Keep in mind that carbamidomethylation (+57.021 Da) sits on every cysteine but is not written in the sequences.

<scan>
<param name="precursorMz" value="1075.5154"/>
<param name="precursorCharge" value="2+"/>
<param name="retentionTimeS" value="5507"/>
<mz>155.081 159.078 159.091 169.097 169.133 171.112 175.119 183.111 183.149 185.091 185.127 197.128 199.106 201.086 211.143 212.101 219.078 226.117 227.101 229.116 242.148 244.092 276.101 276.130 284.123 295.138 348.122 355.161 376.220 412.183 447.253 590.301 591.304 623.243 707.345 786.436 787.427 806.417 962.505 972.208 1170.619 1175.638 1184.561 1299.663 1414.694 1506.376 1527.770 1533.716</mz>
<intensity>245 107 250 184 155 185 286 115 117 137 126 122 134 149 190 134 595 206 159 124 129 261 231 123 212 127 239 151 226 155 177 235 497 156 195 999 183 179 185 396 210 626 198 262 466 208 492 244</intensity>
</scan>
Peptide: M[Oxidation]AEAGFLDEGVDLPELAAGTK
Conf.: 90%
Elemental formula: C93H148N22O34S; Monoisotopic mass: 2149.0249 Da; Intensity explained: 41%; Cleavages seen: 9 of 20; Source protein: Vesicle-fusing ATPase (PANT1444_LOCUS12954, A0A7S0EUH4); Location: 413-433; Taxon: Phaeocystis antarctica; Neutral mass: 2149.016 Da; Order not fixed by the main ion series: M1-A2, A4-F6, G10-L13, P14-L16, A18-K21
Fragment assignments:
y8: 786.44
b2: 219.08
y15: 1527.77
y14: 1414.69
y13: 1299.66
b2-CH4SO: 155.08
b3: 348.12
y4: 376.22
b3-CH4SO: 284.12
y12: 1170.62
y5: 447.25
b6: 623.24
b5-CH4SO: 412.18
b4-CH4SO: 355.16
internal AGF: 276.13

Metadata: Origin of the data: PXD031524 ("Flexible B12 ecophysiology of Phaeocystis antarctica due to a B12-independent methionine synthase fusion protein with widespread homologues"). Sample source (organism): Phaeocystis antarctica. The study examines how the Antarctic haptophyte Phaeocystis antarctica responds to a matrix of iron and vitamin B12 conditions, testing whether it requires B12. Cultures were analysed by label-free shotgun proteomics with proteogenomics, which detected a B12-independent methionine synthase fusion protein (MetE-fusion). Enzymatic digestion was performed using trypsin. Which instrument? Q Exactive.